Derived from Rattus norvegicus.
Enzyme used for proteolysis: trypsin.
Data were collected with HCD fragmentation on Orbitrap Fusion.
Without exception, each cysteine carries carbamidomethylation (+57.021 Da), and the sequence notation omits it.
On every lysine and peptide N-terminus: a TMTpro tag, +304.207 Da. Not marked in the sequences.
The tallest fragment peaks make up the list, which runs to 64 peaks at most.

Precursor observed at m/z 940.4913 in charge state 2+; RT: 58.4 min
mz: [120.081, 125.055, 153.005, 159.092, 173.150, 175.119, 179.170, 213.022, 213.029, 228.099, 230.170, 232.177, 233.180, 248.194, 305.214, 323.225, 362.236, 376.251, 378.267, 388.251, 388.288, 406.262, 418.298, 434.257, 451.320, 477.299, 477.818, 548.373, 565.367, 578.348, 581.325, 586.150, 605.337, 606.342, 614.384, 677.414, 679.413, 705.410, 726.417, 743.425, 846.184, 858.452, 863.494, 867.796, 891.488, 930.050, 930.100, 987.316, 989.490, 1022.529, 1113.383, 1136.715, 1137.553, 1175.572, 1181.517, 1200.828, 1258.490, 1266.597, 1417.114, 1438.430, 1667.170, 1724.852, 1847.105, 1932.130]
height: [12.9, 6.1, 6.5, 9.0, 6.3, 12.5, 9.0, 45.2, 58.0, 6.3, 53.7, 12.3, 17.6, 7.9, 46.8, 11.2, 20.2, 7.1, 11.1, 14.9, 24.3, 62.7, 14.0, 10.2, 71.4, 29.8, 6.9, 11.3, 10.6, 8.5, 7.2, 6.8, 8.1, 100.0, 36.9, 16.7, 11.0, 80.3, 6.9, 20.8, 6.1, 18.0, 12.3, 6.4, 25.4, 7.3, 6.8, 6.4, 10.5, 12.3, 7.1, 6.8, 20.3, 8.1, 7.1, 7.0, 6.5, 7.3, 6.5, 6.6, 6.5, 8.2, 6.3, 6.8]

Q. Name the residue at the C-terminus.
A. It is lysine (K).

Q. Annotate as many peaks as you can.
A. 451.320 = y1 +K | 614.384 = y2 +Y | 743.425 = y3 +E | 858.452 = y4 +D | 989.490 = y5 +M | 1175.572 = y6 +W | 406.262 = b1 +T | 477.299 = b2 +A | 606.342 = b3 +E | 705.410 = b4 +V | 891.488 = b5 +W | 1022.529 = b6 +M | 1137.553 = b7 +D | 1266.597 = b8 +E | 378.267 = a1 | 578.348 = a3 | 677.414 = a4 | 863.494 = a5 | 159.092 = immonium W | 305.214 = tag ion

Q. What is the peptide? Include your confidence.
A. {"TAEVWMDEYK": 0.99}

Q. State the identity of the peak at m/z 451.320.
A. The peak at m/z 451.320 is the ion y1, which here means the last residue (K), charge 1+.

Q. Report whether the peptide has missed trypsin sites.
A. No.

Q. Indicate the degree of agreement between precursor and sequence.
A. The mass error is -0.1 ppm, as the calculated m/z is 940.4914.